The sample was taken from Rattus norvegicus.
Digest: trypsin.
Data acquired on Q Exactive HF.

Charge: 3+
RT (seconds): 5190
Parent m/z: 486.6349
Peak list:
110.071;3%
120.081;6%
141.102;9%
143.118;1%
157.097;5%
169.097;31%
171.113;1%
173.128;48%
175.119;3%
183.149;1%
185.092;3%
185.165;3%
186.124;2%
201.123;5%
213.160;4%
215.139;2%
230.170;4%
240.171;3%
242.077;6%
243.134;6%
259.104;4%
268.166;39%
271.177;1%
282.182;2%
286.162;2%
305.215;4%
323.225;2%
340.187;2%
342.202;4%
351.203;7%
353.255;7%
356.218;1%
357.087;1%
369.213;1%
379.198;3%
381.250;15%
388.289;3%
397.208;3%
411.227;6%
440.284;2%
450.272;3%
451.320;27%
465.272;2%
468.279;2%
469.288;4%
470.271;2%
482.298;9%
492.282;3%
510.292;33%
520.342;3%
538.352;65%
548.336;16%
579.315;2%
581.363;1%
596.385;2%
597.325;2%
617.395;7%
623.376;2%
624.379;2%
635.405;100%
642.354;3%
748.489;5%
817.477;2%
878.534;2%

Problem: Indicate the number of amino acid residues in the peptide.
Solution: Length: 11 residues.

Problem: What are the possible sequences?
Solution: SIPAVLEIPSK[TMTpro] (99%)

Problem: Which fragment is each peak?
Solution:
141.102	PA-CO internal
143.118	AV-CO internal
157.097	PS-CO internal
169.097	PA internal
171.113	AV internal
173.128	a2
185.092	PS internal
185.165	VL-CO internal
201.123	b2
213.160	VL internal
215.139	LE-CO internal
243.134	LE internal
268.166	PAV internal
282.182	IPA internal
305.215	cleaved tag
340.187	EIP internal
342.202	VLE internal
351.203	b4-H2O
356.218	LEI internal
369.213	b4
381.250	IPAV internal
440.284	a5
450.272	b5-H2O
451.320	y1
468.279	b5
510.292	PAVLE internal
520.342	y2-H2O
538.352	y2
581.363	b6
617.395	y3-H2O
623.376	PAVLEI internal
635.405	y3
748.489	y4

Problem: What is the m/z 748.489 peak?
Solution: It is y4 at m/z 748.489: the last 4 residues (IPSK), charge 1+.

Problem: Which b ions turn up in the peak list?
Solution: b2, b4, b5 and b6.

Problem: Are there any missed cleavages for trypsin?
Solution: Missed cleavages: none.

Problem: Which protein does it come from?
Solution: V-type proton ATPase subunit F (Atp6v1f, P50408), residues 84 to 94 (not unique: other genes encoding it, 1).